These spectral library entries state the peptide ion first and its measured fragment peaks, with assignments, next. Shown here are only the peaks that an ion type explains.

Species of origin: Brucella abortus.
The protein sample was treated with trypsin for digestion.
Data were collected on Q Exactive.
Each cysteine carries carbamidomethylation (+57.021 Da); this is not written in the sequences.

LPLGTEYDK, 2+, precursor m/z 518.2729
129.1025; 14 = y1-H2O
130.0864; 10 = y1-NH3
136.0751; 3 = imm. Y
147.1131; 17 = y1
183.1496; 73 = a2
211.1448; 35 = b2
262.1411; 13 = y2
268.1651; 3 = internal-PLG
270.1097; 10 = internal-GTE-H2O
288.1194; 8 = internal-GTE
425.2052; 23 = y3
452.7243; 7 = y8-H2O^2+
461.7298; 58 = y8^2+
498.2576; 7 = internal-PLGTE
554.2472; 11 = y4
655.2948; 8 = y5
694.3049; 4 = y6-H2O
712.3157; 100 = y6
807.3892; 3 = y7-H2O
825.3996; 79 = y7
904.4380; 3 = y8-H2O
922.4531; 35 = y8
Confidence in the match: 99%

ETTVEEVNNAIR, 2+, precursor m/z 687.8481
173.1289; 21 = internal-TV-CO
175.1198; 16 = y1
183.1132; 3 = internal-TV-H2O
201.1239; 10 = internal-TV
203.1035; 8 = a2
213.0877; 15 = b2-H2O
229.1186; 5 = internal-VE
231.0983; 6 = b2
241.0823; 1 = internal-EE-H2O
259.0930; 6 = internal-EE
271.1772; 1 = y2-NH3
300.1313; 1 = internal-NNA
312.1567; 3 = internal-TVE-H2O
314.1368; 32 = b3-H2O
330.1689; 2 = internal-TVE
332.1466; 7 = b3
340.1513; 1 = internal-VEE-H2O
358.1616; 3 = internal-VEE
359.2426; 4 = y3
403.2169; 1 = a4
413.2036; 12 = b4-H2O
431.2152; 1 = b4
459.2102; 2 = internal-TVEE
473.2845; 6 = y4
542.2476; 4 = b5-H2O
570.2988; 3 = y5-NH3
587.3281; 29 = y5
669.3720; 1 = y6-NH3
671.2920; 1 = b6-H2O
797.4230; 3 = y7-H2O
798.4119; 3 = y7-NH3
815.4398; 51 = y7
926.4702; 10 = y8-H2O
944.4824; 100 = y8
1043.5511; 25 = y9
1127.5712; 1 = y10-NH3
1144.5967; 17 = y10
Confidence in the match: 99%